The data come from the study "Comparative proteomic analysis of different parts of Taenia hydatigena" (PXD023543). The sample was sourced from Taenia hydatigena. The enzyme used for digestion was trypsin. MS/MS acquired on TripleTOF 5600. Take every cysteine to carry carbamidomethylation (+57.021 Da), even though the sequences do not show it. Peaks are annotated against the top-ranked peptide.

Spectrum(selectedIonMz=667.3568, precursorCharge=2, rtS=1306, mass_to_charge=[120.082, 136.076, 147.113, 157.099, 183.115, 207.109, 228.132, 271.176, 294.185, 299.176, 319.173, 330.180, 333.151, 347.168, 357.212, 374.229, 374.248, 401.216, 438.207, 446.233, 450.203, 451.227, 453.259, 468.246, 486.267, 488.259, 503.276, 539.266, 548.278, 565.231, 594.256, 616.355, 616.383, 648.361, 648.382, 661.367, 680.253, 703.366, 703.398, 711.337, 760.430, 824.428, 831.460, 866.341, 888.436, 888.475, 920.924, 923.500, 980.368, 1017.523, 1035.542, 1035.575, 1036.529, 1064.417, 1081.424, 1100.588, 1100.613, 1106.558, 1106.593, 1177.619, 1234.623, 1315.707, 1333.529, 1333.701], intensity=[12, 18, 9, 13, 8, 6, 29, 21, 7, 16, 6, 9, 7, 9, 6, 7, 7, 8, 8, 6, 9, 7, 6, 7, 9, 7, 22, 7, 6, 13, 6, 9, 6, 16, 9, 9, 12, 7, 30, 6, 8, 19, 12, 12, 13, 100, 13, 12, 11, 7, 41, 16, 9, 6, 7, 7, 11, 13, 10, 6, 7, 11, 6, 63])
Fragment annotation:
y1+ +K	147.11
y4+ +ENL	503.28
y5+ +I	616.36
y6+ +S	703.40
y7+ +Q	831.46
y8+ +G	888.48
y9+ +F	1035.54
y10+ +A	1106.59
y11+ +A	1177.62
y12+ +G	1234.62
b2+ +VG	157.10
b3+ +A	228.13
b4+ +A	299.18
b5+ +F	446.23
y3-NH3+	357.21
y9-H2O+	1017.52
a4+	271.18
parent+	1333.70
int. GAAF	347.17
imm F	120.08
Possible identities:
#1 VGAAFGQSIENLK | 99%
Modifications: none | Molecular formula: C59H96N16O19 | Theoretical neutral mass: 1332.7038 Da | Share of listed intensity explained: 51% | Residues whose order the peaks leave open: E10-L12